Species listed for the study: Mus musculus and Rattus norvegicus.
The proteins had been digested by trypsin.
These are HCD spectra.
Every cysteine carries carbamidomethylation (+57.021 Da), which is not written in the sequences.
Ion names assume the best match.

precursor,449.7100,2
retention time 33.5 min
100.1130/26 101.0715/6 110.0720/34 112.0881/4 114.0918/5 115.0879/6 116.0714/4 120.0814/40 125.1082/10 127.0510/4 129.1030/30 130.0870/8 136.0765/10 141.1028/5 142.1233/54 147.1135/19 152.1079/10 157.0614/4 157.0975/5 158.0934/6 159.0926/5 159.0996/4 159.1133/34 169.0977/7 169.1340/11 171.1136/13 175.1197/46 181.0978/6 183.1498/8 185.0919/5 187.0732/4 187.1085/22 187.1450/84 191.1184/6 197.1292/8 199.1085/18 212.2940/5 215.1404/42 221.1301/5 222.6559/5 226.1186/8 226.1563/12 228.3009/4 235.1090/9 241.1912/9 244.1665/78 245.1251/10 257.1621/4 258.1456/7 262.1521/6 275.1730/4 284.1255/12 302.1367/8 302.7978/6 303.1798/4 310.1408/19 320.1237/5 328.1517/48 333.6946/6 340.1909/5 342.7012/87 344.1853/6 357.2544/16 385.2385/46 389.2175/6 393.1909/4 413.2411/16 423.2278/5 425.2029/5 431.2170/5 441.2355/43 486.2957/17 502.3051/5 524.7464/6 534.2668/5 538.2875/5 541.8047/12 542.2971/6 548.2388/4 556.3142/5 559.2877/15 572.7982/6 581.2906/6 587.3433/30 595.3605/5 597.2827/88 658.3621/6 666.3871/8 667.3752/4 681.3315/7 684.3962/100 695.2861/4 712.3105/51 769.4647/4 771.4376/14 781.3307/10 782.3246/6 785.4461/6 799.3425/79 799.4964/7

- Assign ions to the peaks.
  112.0881 is immonium R-NH3, 120.0814 is immonium F, 158.0934 is y1-NH3, 159.1133 is a2, 169.0977 is b2-H2O, 175.1197 is y1, 187.1085 is b2, 245.1251 is y2-NH3, 262.1521 is y2, 284.1255 is b3-H2O, 302.1367 is b3, 320.1237 is int DFG, 393.1909 is y3, 597.2827 is y5, 695.2861 is y6-NH3, 712.3105 is y6, 781.3307 is y7-H2O, 799.3425 is y7

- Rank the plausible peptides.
  * VSDFGMSR (confident, 98%)
Probably mixed in: ITPTELPK/2 at m/z 449.77, with 147.1135 is y1, 215.1404 is b2, 244.1665 is y2, 413.2411 is b4, 486.2957 is y4, 587.3433 is y5, 684.3962 is y6, 785.4461 is y7